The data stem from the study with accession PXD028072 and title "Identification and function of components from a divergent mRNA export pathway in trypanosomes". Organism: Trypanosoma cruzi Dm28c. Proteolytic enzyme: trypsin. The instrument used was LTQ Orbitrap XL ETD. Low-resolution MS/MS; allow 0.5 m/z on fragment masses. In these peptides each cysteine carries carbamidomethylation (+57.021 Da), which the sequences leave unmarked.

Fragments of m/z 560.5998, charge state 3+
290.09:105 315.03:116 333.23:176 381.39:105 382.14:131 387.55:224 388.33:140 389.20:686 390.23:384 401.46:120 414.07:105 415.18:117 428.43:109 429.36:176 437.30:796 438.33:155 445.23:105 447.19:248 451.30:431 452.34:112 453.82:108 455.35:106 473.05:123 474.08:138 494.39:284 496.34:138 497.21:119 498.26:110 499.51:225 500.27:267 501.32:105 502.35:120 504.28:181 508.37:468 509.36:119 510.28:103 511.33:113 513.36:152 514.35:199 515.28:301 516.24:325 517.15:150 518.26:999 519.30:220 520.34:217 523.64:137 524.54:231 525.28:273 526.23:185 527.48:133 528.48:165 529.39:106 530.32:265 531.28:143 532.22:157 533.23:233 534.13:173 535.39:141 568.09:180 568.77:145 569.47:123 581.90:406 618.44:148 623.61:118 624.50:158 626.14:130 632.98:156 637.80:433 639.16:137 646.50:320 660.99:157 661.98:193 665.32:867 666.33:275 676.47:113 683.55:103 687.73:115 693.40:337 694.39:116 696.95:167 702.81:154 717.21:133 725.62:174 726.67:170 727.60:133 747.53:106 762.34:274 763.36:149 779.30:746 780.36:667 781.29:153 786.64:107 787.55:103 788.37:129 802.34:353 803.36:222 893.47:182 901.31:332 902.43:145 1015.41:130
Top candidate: LIHDCYVNFEVDR
Reliability: confident, 99%
Formula: C74H110N20O23S; Monoisotopic mass: 1678.7773 Da; Error: +0.1 ppm; Matched intensity: 33%; Backbone bonds with an ion: 6 of 12; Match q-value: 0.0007; Source protein: Retrotransposon hot spot (RHS) protein (TCDM_11283, V5B5A2); Position in protein: 455-467; Species: Trypanosoma cruzi; Precursor neutral mass: 1678.778 Da
Fragment ions: 290.09 [y2], 389.20 [y3], 451.30 [b7++], 500.27 [y4-H2O], 501.32 [y4-H2O M+1], 508.37 [b8++], 518.26 [y4], 519.30 [y4 M+1], 581.90 [b9++], 646.50 [b10++], 665.32 [y5], 666.33 [y5 M+1], 779.30 [y6], 802.34 [b6], 803.36 [b6 M+1], 901.31 [b7], 902.43 [b7 M+1], 1015.41 [b8]